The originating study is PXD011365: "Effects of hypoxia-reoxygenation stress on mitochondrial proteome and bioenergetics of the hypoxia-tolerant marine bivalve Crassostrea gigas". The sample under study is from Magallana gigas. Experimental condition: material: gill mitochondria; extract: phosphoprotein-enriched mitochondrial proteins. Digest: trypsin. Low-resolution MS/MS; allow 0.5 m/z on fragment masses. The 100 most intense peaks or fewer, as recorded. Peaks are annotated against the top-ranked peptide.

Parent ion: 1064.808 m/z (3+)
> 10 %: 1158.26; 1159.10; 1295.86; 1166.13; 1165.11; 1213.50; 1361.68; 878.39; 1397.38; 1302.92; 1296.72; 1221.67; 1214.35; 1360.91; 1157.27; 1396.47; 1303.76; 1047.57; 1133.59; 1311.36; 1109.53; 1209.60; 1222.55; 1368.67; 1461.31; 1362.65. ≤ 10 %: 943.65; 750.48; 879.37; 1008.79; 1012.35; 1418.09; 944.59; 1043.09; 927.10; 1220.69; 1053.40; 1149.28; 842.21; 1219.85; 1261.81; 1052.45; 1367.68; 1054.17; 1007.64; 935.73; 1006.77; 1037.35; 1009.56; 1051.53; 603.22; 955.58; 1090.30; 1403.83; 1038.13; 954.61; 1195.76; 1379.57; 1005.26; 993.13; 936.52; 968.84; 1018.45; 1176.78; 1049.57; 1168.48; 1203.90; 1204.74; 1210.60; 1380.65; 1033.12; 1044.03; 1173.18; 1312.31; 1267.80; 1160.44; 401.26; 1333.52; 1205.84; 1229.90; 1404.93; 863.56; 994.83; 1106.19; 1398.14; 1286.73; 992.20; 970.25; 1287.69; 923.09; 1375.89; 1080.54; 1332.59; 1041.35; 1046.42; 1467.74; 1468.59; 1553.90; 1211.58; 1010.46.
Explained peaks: b3 at 401.26, b5 at 603.22, b6 at 750.48, b7 at 878.39, b7 isotope at 879.37, b17-H2O++ or y17-H2O++ at 927.10, y8 at 943.65, y20++ at 1109.53, y21++ at 1158.26, y10 or b10 at 1209.60, y23++ at 1295.86, y26++ at 1461.31, y14 at 1553.90
Likeliest peptide: C[Propionamide]PEAMFQPSFLGMESSGIHETSYNSIMK
Assignment confidence: likely
Could also be: none found
Neutral mass: 3191.402 Da